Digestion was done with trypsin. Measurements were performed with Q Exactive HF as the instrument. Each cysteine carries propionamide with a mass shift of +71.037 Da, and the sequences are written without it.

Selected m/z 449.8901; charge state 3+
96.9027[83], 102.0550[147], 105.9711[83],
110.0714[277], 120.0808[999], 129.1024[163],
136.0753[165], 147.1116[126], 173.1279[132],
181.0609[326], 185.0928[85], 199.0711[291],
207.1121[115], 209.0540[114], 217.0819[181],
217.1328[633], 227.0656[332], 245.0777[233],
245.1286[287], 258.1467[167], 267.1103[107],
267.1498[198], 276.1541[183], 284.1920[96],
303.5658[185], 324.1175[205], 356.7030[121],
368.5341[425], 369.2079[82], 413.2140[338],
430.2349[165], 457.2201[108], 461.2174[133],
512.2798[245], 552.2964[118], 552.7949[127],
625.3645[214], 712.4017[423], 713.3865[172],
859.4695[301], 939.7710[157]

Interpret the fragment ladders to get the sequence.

Taking the precursor at m/z 449.8901 with its charge of 3+, we get a neutral mass of 1346.648 Da.

In the y series, reading runs from the C-terminus and begins at water plus a proton (19.018):
y1 147.1116: +128.0938 = K
y2 276.1541: +129.0425 = E
y3 413.2140: +137.0599 = H
y4 512.2798: +99.0658 = V
y5 625.3645: +113.0847 = L/I
y6 712.4017: +87.0372 = S
y7 859.4695: +147.0678 = F
Delta (MH+ - last y): 488.19 = a gap of unknown composition

What the steps support is [gap 488.19]FSLVHEK; they leave the rest open. Any L could be I.

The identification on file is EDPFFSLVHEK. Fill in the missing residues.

- EDPF: calculated 488.191, observed 488.19
Peptide mass: 1346.651 Da (calculated).

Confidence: firm
Fragment assignments: 147.1116 = y1; 276.1541 = y2; 413.2140 = y3; 207.1121 = y3++; 512.2798 = y4; 625.3645 = y5; 712.4017 = y6; 356.7030 = y6++; 859.4695 = y7; 430.2349 = y7++; 552.2964 = y9++; 368.5341 = y9+++; 245.0777 = b2; 129.1024 = y1-H2O; 258.1467 = y2-H2O; 227.0656 = b2-H2O; 324.1175 = b3-H2O; 102.0550 = a1; 217.0819 = a2; 217.1328 = internal PF-CO; 245.1286 = internal PF; 267.1103 = internal HE; 110.0714 = immonium H; 120.0808 = immonium F; 552.7949 = y9++ isotope